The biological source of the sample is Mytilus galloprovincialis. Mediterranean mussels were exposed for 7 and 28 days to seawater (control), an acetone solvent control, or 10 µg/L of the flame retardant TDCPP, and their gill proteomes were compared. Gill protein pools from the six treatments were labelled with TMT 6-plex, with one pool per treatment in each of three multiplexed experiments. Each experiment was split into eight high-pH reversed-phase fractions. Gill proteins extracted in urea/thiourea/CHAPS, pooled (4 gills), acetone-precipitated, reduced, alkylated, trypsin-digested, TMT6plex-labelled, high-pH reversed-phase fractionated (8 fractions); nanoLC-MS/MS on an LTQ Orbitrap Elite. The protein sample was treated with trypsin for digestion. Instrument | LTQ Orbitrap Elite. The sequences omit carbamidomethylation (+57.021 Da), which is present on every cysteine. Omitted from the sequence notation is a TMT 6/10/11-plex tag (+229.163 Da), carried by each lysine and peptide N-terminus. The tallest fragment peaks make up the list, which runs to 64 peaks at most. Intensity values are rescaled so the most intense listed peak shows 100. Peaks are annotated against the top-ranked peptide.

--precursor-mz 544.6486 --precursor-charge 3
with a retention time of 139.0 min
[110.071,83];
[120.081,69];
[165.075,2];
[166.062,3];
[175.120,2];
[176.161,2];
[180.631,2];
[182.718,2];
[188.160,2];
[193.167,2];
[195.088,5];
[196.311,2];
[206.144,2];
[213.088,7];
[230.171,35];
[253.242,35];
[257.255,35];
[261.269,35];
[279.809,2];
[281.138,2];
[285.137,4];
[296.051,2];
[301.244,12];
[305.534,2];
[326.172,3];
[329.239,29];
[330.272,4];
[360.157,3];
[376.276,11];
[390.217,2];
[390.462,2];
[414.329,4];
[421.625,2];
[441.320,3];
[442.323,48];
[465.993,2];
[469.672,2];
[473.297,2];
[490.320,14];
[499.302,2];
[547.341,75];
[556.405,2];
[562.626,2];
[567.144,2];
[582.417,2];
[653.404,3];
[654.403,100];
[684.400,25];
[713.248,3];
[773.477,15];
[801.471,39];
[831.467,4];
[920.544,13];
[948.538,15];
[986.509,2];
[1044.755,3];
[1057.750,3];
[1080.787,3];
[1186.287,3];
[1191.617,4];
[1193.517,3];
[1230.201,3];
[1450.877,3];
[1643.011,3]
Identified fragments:
mz,ion
654.403,b4+
110.071,imm H
547.341,y3+
120.081,imm F
442.323,b2+
801.471,b5+
230.171,cleaved tag
329.239,b1+
684.400,y4+
948.538,b6+
773.477,a5+
490.320,y2+
920.544,a6+
301.244,a1+
376.276,y1+
213.088,internal-PD
195.088,internal-HG
285.137,internal-FH
414.329,a2+
831.467,y5+
360.157,internal-PDF
326.172,internal-LPD
473.297,y2-NH3+
Potential peptides: {"VLPDFFHGNK": "99%"}
Modified residues: only the fixed ones | Molecular formula: C72[13C]8H120N16[15N]2O18 | Monoisotopic mass: 1630.9237 Da | Cleavages seen: 8 of 9 | Protein match: Mab-21-like nucleotidyltransferase domain-containing protein (MGAL_10B028545, A0A8B6GA12) | Protein's organism: Mytilus galloprovincialis | Neutral mass: 1630.924 Da | Stretches of unproven order: P3-D4